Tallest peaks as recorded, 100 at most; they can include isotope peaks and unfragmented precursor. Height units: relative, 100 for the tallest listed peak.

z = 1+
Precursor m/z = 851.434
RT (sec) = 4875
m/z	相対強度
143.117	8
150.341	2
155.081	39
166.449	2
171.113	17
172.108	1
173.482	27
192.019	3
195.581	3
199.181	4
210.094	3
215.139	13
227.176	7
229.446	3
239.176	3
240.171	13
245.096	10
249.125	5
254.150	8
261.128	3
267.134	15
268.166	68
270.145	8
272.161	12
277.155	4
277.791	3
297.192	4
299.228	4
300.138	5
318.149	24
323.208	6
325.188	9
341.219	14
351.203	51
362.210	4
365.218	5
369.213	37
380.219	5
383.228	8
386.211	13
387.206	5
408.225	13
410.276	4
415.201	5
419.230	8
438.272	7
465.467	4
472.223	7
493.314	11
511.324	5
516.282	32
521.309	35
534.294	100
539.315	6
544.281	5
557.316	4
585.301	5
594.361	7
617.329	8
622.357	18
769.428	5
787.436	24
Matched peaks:
143.117,a2
171.113,b2
249.125,y2-H2O
254.150,b3-CH4SO
267.134,y2
268.166,internal-PGL
272.161,internal-GLT
318.149,b3
351.203,b4-CH4SO
362.210,y3-H2O
369.213,internal-PGLT
380.219,y3
387.206,a4
408.225,b5-CH4SO
415.201,b4
419.230,y4-H2O
472.223,b5
516.282,y5-H2O
521.309,b6-CH4SO
534.294,y5
617.329,y6-CH4SO
622.357,b7-CH4SO
787.436,precursor-CH4SO
Best hit: GLM[Oxidation]PGLTF
Chance of being right: 99%
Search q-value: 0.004; Order not shown by the fragments: G1-L2, T7-F8

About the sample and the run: Derived from Homo sapiens. The sample: run type: fraction series; strain: SK-N-MC expressing HLA-A*02:01; material: cells; health: Ewing sarcoma; treatment: untreated; extract: HLA class I peptides (bb7.2 immunoprecipitation); fraction: 2. The peptides went into the measurement without being digested by a protease. Acquisition was done on Orbitrap Fusion.